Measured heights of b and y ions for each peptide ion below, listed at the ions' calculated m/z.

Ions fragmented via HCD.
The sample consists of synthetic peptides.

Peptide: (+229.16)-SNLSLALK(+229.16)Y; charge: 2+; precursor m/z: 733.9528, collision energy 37
m/z 182.081, Int. 1 y1+ | m/z 317.202, Int. 48 b1+ | m/z 431.245, Int. 82 b2+ | m/z 539.339, Int. 69 y2+ | m/z 544.329, Int. 50 b3+ | m/z 631.361, Int. 84 b4+ | m/z 643.416, Int. 55 b8++ | m/z 652.423, Int. 100 y3+ | m/z 723.460, Int. 51 y4+ | m/z 744.445, Int. 62 b5+ |
m/z 815.482, Int. 84 b6+ | m/z 836.544, Int. 20 y5+ | m/z 923.576, Int. 35 y6+ | m/z 928.567, Int. 38 b7+ | m/z 1036.660, Int. 12 y7+ | m/z 1150.703, Int. 12 y8+

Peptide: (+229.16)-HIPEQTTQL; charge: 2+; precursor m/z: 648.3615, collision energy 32
m/z 132.102, Int. 1 y1+ | m/z 260.160, Int. 17 y2+ | m/z 353.708, Int. 7 b4++ | m/z 361.208, Int. 6 y3+ | m/z 367.229, Int. 30 b1+ | m/z 417.737, Int. 32 b5++ | m/z 468.261, Int. 17 b6++ | m/z 480.313, Int. 100 b2+ | m/z 518.785, Int. 8 b7++ | m/z 582.814, Int. 7 b8++ |
m/z 706.409, Int. 22 b4+ | m/z 816.410, Int. 4 y7+ | m/z 834.467, Int. 24 b5+ | m/z 935.515, Int. 11 b6+ | m/z 1036.562, Int. 10 b7+

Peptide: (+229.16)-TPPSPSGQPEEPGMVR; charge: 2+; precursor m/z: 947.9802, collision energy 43
m/z 175.119, Int. 27 y1+ | m/z 274.187, Int. 4 y2+ | m/z 331.218, Int. 48 b1+ | m/z 405.228, Int. 2 y3+ | m/z 457.724, Int. 2 y8++ | m/z 462.249, Int. 2 y4+ | m/z 559.302, Int. 100 y5+ | m/z 612.355, Int. 8 b4+ | m/z 642.306, Int. 2 y12++ | m/z 688.345, Int. 18 y6+ |
m/z 734.348, Int. 1 y14++ | m/z 782.875, Int. 5 y15++ | m/z 796.440, Int. 1 b6+ | m/z 817.387, Int. 4 y7+ | m/z 914.440, Int. 41 y8+ | m/z 981.520, Int. 3 b8+ | m/z 1042.499, Int. 2 y9+ | m/z 1099.520, Int. 9 y10+ | m/z 1186.552, Int. 7 y11+ | m/z 1283.605, Int. 17 y12+ |
m/z 1370.637, Int. 7 y13+ | m/z 1467.690, Int. 9 y14+ | m/z 1564.742, Int. 10 y15+

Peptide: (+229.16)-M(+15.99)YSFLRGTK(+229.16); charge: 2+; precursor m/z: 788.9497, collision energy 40
m/z 345.727, Int. 5 y4++ | m/z 376.276, Int. 81 y1+ | m/z 377.206, Int. 13 b1+ | m/z 402.269, Int. 8 y5++ | m/z 475.803, Int. 42 y6++ | m/z 477.323, Int. 19 y2+ | m/z 519.319, Int. 19 y7++ | m/z 534.345, Int. 100 y3+ | m/z 540.269, Int. 3 b2+ | m/z 600.851, Int. 34 y8++ |
m/z 627.301, Int. 3 b3+ | m/z 690.446, Int. 11 y4+ | m/z 774.369, Int. 3 b4+ | m/z 803.530, Int. 15 y5+ | m/z 950.598, Int. 21 y6+ | m/z 1037.630, Int. 29 y7+ | m/z 1043.555, Int. 8 b6+ | m/z 1200.694, Int. 52 y8+

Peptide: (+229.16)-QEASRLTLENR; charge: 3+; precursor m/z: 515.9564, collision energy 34
m/z 175.119, Int. 33 y1+ | m/z 266.148, Int. 1 y4++ | m/z 289.162, Int. 100 y2+ | m/z 316.672, Int. 2 y5++ | m/z 358.229, Int. 9 b1+ | m/z 373.214, Int. 1 y6++ | m/z 401.224, Int. 30 b5++ | m/z 418.204, Int. 10 y3+ | m/z 451.264, Int. 3 y7++ | m/z 457.766, Int. 4 b6++ |
m/z 487.271, Int. 27 b2+ | m/z 494.780, Int. 4 y8++ | m/z 508.290, Int. 15 b7++ | m/z 530.299, Int. 43 y9++ | m/z 531.289, Int. 19 y4+ | m/z 558.308, Int. 13 b3+ | m/z 564.832, Int. 21 b8++ | m/z 594.820, Int. 7 y10++ | m/z 629.354, Int. 80 b9++ | m/z 632.336, Int. 16 y5+ |
m/z 645.341, Int. 4 b4+ | m/z 686.375, Int. 24 b10++ | m/z 745.420, Int. 12 y6+

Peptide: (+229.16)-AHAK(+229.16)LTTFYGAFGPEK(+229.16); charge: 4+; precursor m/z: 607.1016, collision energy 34
m/z 289.525, Int. 2 b4+++ | m/z 301.207, Int. 3 b1+ | m/z 301.689, Int. 100 y3++ | m/z 327.220, Int. 3 b5+++ | m/z 330.200, Int. 27 y4++ | m/z 360.903, Int. 3 b6+++ | m/z 376.276, Int. 56 y1+ | m/z 394.585, Int. 10 b7+++ | m/z 403.734, Int. 8 y5++ | m/z 433.784, Int. 8 b4++ |
m/z 438.266, Int. 6 b2+ | m/z 439.253, Int. 4 y6++ | m/z 443.608, Int. 12 b8+++ | m/z 490.326, Int. 10 b5++ | m/z 497.962, Int. 7 b9+++ | m/z 505.318, Int. 47 y2+ | m/z 509.303, Int. 2 b3+ | m/z 516.969, Int. 41 b10+++ | m/z 540.648, Int. 10 b11+++ | m/z 540.850, Int. 13 b6++ |
m/z 591.374, Int. 27 b7++ | m/z 602.371, Int. 79 y3+ | m/z 659.393, Int. 61 y4+ | m/z 664.908, Int. 39 b8++ | m/z 746.440, Int. 19 b9++ | m/z 774.951, Int. 72 b10++ | m/z 806.461, Int. 10 y5+ | m/z 810.469, Int. 71 b11++ | m/z 884.003, Int. 8 b12++ | m/z 912.514, Int. 7 b13++ |
m/z 934.520, Int. 2 y7+

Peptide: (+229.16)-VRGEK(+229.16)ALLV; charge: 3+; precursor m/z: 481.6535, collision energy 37
m/z 118.086, Int. 32 y1+ | m/z 231.170, Int. 55 y2+ | m/z 243.174, Int. 37 b2++ | m/z 271.684, Int. 11 b3++ | m/z 329.239, Int. 13 b1+ | m/z 336.206, Int. 26 b4++ | m/z 415.292, Int. 8 y4+ | m/z 514.834, Int. 50 b5++ | m/z 550.353, Int. 61 b6++ | m/z 557.861, Int. 16 y8++ |
m/z 606.895, Int. 100 b7++ | m/z 663.437, Int. 29 b8++ | m/z 671.404, Int. 13 b4+ | m/z 772.549, Int. 11 y5+ | m/z 958.613, Int. 8 y7+